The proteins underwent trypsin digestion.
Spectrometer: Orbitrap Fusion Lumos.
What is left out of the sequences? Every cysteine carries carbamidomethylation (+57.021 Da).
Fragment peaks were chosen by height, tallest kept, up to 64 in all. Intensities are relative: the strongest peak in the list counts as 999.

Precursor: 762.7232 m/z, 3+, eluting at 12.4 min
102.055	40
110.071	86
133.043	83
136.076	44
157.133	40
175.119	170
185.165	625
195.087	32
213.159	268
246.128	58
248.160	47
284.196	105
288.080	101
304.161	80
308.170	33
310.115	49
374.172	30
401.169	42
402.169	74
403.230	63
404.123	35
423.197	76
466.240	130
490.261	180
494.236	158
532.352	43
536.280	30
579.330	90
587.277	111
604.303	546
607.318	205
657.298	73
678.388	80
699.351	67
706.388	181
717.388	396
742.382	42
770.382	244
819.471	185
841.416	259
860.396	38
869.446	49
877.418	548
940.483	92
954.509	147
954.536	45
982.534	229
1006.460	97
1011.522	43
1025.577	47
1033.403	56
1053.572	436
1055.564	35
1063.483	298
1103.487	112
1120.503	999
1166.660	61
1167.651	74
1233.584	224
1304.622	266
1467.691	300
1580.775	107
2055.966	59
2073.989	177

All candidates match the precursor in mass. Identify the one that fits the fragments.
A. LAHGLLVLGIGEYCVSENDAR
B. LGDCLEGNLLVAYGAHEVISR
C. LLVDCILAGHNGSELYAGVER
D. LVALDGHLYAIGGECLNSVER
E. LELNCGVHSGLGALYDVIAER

Candidate D, LVALDGHLYAIGGECLNSVER. Count the b and y ions that match: 1 for A, 1 for B, 3 for C, 22 for D and 2 for E.

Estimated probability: 99%
Peak labels:
imm. E 102.055
imm. H 110.071
imm. C(cam) 133.043
imm. Y 136.076
y1 175.119
a2 185.165
GH internal 195.087
b2 213.159
b3 284.196
y2 304.161
GHL internal 308.170
DGH internal 310.115
y3 403.230
GGEC internal 404.123
LDGH internal 423.197
y4 490.261
y5-NH3 587.277
y5 604.303
a7 678.388
b7 706.388
y6 717.388
b8 819.471
y7-NH3 860.396
y7 877.418
a9 954.536
b9 982.534
y8 1006.460
a10 1025.577
b10 1053.572
y9 1063.483
y10-NH3 1103.487
y10 1120.503
b11 1166.660
y11 1233.584
y12 1304.622
y13 1467.691
y14 1580.775
y19 2073.989